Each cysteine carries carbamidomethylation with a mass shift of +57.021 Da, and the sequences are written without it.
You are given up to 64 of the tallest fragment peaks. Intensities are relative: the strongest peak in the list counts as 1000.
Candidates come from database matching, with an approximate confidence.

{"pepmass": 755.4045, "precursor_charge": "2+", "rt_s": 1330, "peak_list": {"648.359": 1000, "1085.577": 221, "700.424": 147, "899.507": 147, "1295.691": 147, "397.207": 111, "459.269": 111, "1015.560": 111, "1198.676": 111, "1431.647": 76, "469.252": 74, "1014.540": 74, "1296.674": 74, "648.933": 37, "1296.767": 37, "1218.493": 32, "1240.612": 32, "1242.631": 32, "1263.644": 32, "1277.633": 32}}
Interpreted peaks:
459.269 y(4)
700.424 y(6)
899.507 y(8)
1014.540 y(9)
1085.577 y(10)
1198.676 y(11)
1295.691 y(12)
648.359 y(12)^2
397.207 internal-PLAD
Proposed sequence: DVPLADAQQINGLR
Estimated confidence: 0.99
Monoisotopic mass: 1508.7947 Da; Bonds covered: 7 of 13; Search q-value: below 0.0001; Observed mass: 1508.794 Da

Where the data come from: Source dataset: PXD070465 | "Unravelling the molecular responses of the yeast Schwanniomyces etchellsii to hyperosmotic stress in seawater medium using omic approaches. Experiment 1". Schwanniomyces etchellsii was grown in freshwater-based (YPD) or seawater-based (SW-YPD) medium and sampled at different growth stages. Proteomes were compared to find molecular features behind its halotolerance. Sample conditions: organism: Schwanniomyces etchellsii; strain: CECT 11406; material: yeast cells. For digestion, trypsin was used. Recorded on TripleTOF 6600+.